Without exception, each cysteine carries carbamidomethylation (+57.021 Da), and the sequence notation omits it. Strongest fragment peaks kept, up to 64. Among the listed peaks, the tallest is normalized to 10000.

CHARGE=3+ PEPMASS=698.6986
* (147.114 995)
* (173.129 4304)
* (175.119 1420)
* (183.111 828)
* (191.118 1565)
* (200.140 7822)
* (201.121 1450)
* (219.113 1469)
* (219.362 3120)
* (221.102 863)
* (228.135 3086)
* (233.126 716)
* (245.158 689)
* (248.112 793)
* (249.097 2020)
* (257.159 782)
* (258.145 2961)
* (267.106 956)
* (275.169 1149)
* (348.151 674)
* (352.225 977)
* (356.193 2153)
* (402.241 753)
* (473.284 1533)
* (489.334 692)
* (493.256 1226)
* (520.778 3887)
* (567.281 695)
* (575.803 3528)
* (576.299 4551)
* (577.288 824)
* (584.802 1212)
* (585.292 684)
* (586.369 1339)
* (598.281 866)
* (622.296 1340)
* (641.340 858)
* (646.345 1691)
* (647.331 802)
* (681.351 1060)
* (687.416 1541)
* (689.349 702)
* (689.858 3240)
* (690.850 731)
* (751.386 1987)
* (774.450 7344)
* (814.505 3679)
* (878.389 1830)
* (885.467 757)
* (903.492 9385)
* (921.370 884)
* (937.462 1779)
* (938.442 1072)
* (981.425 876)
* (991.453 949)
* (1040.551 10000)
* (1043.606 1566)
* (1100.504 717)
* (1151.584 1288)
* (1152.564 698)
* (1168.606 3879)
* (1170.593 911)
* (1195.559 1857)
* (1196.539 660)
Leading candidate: FAELM[+15.9949]SNEITQPVETIKK (very likely, 90%)
Error: +1.2 ppm | Bonds covered: 6 of 17 | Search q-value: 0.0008 | Order not fixed by the main ion series: F1-A2, L4-I9, T10-Q11, P12-E14, T15-K17
Fragment matches:
y7 814.505
y9 1043.606
a2 191.118
b2 219.113
y1 147.114
b8-NH3 921.370
y4 489.334
b3 348.151

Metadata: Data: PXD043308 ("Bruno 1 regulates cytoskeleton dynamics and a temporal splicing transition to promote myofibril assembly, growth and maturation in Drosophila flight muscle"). The sample was sourced from Drosophila melanogaster. Sample conditions: material: flight muscle. The proteins underwent trypsin digestion. The measurements used Q Exactive HF as the mass spectrometer and HCD for fragmentation.